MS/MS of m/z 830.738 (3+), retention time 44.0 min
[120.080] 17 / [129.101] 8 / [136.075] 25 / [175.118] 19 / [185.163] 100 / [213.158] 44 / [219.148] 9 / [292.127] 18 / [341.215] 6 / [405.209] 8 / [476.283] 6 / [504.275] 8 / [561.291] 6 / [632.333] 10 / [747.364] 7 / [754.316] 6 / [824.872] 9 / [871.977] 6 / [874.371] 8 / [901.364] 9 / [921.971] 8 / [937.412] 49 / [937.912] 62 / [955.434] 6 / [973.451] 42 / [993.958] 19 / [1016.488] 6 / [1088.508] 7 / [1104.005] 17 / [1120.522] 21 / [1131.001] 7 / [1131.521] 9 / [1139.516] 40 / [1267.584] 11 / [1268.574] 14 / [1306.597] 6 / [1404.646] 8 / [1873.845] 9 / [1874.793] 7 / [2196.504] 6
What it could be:
#1 VIAGYLPENEHFFPEDQITDR - 0.99
Formula: C113H164N28O36
Bonds covered: 13 of 20
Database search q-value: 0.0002
Order taken from the database: V1-I2, P7-E10, P14-E15, I18-D20
Fragment annotation: 120.080 [Imm-F], 136.075 [Imm-Y], 175.118 [y1+], 185.163 [a2+], 213.158 [b2+], 292.127 [AGY internal], 341.215 [b4+], 405.209 [IAGY internal], 476.283 [a5+], 504.275 [b5+], 632.333 [y5+], 747.364 [y6+], 937.412 [y15++], 937.912 [y15++ M+1], 955.434 [y8-H2O+], 973.451 [y8+], 993.958 [b17++], 1104.005 [y18++], 1120.522 [y9+], 1131.001 [y19-NH3++], 1139.516 [y19++], 1267.584 [y10+], 1404.646 [y11+], 1873.845 [y15+]

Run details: Protease for the digest: trypsin. Fragment spectra were generated by HCD and measured on Orbitrap Exploris 480.